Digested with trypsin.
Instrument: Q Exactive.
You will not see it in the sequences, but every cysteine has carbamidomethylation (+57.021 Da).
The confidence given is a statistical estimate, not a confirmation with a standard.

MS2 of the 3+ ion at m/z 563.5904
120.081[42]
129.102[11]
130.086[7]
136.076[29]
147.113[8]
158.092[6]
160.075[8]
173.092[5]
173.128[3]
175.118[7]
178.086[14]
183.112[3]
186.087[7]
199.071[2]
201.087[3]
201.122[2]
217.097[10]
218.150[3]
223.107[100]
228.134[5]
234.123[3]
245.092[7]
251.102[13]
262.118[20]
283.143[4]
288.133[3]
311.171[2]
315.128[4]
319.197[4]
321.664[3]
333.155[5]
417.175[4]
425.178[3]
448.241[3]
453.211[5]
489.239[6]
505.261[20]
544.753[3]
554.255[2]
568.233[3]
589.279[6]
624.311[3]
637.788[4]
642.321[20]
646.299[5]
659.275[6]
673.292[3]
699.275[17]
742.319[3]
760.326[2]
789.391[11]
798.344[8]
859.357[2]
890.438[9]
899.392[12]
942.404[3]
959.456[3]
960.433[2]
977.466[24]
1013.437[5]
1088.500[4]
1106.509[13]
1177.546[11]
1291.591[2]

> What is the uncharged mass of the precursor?
Applying (m/z − 1.00728) × 3 yields 1687.749 Da.

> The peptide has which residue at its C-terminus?
It is lysine (K).

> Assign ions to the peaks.
223.107,a2
120.081,immonium F
136.076,immonium Y
977.466,y9
505.261,y5
642.321,y6
262.118,internal-FN
251.102,b2
1106.509,y10
789.391,y7
1177.546,y11
129.102,y1-H2O
890.438,y8
147.113,y1
130.086,y1-NH3
186.087,internal-NA
489.239,y9++
158.092,internal-NA-CO
589.279,y11++
333.155,internal-FNA
646.299,y12++
173.092,internal-TA
319.197,y3
637.788,y12-NH3++
315.128,internal-NAE
1088.500,y10-H2O
425.178,internal-HGET
234.123,internal-FN-CO
218.150,y2
544.753,y10-H2O++
959.456,y9-H2O
448.241,y4
624.311,y6-H2O
201.087,internal-AE
321.664,y6++
960.433,y9-NH3
1291.591,y12
201.122,y2-NH3

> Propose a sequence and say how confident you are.
* SYFNAESTFHGETAK (99%)

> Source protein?
Reverse transcriptase domain-containing protein (MEDL_15086, A0A8S3QXR4), residues 1197 to 1211 (shared; other genes: 1).